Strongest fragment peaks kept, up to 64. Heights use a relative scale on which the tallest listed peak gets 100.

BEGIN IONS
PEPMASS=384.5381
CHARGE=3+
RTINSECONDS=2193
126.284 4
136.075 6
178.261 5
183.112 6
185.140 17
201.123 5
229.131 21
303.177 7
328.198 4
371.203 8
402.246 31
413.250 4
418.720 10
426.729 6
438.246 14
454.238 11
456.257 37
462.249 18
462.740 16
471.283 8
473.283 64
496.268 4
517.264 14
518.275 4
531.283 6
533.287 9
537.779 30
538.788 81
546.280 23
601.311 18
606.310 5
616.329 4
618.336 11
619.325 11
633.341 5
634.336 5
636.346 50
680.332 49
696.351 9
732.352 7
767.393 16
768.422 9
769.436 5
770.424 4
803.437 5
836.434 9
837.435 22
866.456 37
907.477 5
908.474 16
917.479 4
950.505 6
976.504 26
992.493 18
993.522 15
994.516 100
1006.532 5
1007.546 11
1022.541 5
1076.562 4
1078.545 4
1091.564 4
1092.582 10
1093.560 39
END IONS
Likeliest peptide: EVARYMVQR (99%)
Mods: none; Chemical formula: C49H82N16O14S; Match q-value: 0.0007; Protein: Histone-lysine N-methyltransferase EHMT2 (EHMT2, Q96KQ7); Organism: Homo sapiens
Fragment matches: 136.075 -> Y immonium; 201.123 -> a2; 303.177 -> y2; 402.246 -> y3; 418.720 -> z6^2; 426.729 -> y6^2; 438.246 -> b4-H2O; 454.238 -> z7^2; 456.257 -> b4; 462.249 -> y7^2; 473.283 -> c4; 517.264 -> z4; 518.275 -> z4+H; 533.287 -> y4; 601.311 -> b5-H2O; 619.325 -> b5; 636.346 -> c5; 680.332 -> z5; 696.351 -> y5; 732.352 -> b6-H2O; 767.393 -> c6; 836.434 -> z6; 837.435 -> z6+H; 866.456 -> c7; 907.477 -> z7; 908.474 -> z7+H; 994.516 -> c8; 1006.532 -> z8; 1007.546 -> z8+H

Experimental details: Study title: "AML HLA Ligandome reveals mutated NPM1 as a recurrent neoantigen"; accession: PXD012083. Sample from Homo sapiens. Sample conditions: clinical group: acute myeloid leukemia; extract: HLA-bound peptides (immunoprecipitation). No digest: the peptides were measured without adding a protease. The fragments were produced by EThcD.